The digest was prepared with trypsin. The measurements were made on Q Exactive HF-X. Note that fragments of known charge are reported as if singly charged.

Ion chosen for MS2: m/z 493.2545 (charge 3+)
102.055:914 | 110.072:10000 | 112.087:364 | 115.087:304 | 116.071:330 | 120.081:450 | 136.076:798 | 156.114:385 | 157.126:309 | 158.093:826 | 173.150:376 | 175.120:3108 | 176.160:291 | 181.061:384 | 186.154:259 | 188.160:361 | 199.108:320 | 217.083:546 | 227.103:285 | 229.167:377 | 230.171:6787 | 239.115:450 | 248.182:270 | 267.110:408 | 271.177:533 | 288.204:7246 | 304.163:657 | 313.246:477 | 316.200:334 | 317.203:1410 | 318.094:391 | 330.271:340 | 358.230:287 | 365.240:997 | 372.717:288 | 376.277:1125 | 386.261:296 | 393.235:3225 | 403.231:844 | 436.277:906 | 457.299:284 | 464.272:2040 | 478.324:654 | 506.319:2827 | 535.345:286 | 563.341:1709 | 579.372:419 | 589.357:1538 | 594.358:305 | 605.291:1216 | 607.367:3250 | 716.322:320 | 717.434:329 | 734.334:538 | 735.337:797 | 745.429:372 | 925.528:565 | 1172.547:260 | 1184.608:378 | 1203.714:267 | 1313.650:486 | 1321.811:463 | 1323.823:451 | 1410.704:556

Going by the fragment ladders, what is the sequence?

With a charge of 3+, the precursor at m/z 493.2545 amounts to 1476.742 Da as a neutral molecule.

Start at 19.018 (water plus a proton) and follow the y series from the C-terminus:
y1 175.120: +156.102 = R
y2 288.204: +113.084 = L/I
y3 403.231: +115.027 = D
y5 605.291: +202.060 = a gap that may be A + M, or D + S (this step gives no order)
y6 734.334: +129.043 = E
From the last y ion up to MH+: 743.41 = a gap of unknown composition

b fragments, read from the N-terminus, starting with one proton (1.007):
b1 393.235: +392.228 = Y with the terminal +229.16
b2 506.319: +113.084 = L/I
b3 607.367: +101.048 = T

Across the two ladders, b 607.367 to the complement of y 734.334: 137.06 = H

Result: (tmt)-YLTHE<202.060>DLR, incomplete where a mass is shown. Any L could be I.

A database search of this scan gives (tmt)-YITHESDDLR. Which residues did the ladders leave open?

202.060 Da is SD, whose residues add up to 202.059.
Its calculated mass is 1476.741 Da, and the precursor gives 1476.742.

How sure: 0.99
Peak identities: 102.055 immonium E, 110.072 immonium H, 112.087 immonium R-NH3, 136.076 immonium Y, 158.093 y1-NH3, 175.120 y1, 217.083 int(ES), 230.171 tag ion, 239.115 int(TH), 267.110 int(HE), 271.177 y2-NH3, 288.204 y2, 318.094 int(SDD), 365.240 a1, 372.717 b4++, 393.235 b1, 403.231 y3, 478.324 a2, 506.319 b2, 579.372 a3, 589.357 b3-H2O, 605.291 y5, 607.367 b3, 716.322 y6-H2O, 734.334 y6, 1172.547 b8-H2O